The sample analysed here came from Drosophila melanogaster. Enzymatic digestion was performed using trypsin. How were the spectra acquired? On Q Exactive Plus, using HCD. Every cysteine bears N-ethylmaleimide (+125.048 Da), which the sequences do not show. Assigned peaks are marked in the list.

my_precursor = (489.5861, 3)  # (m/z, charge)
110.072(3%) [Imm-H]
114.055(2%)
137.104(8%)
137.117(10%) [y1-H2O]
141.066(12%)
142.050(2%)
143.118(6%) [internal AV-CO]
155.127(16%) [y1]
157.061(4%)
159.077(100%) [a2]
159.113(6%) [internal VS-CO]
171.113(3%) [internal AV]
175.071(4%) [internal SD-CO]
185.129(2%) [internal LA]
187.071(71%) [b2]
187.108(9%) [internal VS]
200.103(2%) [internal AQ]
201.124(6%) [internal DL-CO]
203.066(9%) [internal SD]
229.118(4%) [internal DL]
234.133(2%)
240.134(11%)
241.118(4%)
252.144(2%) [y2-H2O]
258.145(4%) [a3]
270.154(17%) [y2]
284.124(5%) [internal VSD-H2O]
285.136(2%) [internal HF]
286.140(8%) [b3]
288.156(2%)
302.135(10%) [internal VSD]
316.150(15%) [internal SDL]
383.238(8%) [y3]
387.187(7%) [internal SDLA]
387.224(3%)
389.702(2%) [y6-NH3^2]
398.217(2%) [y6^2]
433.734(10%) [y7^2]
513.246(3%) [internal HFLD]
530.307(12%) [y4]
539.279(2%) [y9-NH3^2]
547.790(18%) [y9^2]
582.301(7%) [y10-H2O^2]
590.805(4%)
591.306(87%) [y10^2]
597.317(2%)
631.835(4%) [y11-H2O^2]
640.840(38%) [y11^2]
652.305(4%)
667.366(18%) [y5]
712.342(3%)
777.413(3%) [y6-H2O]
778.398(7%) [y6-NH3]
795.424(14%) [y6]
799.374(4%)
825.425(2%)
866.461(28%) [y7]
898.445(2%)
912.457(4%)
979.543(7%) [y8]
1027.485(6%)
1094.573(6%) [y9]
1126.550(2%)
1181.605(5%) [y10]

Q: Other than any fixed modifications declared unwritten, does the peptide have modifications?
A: Yep: a heavy SILAC label on K13.

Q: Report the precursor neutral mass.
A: From (m/z − 1.00728) × 3 we get 1465.736 Da.

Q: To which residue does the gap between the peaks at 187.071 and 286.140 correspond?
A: The match is valine (V): gap 99.069, residue mass 99.068.

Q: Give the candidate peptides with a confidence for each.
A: DAVSDLAQHFLDK(+8)
Confidence: very strong, 99%

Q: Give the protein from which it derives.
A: T-complex protein 1 subunit delta (CCT4, Q9VK69), residues 301 to 313.

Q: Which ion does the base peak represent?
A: Ion a2 is the peak at m/z 159.077: the first 2 residues (DA), charge 1+, minus CO.

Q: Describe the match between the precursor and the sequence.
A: Calculation gives m/z 489.5837, hence an error of +4.9 ppm.

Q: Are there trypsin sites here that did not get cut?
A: None present.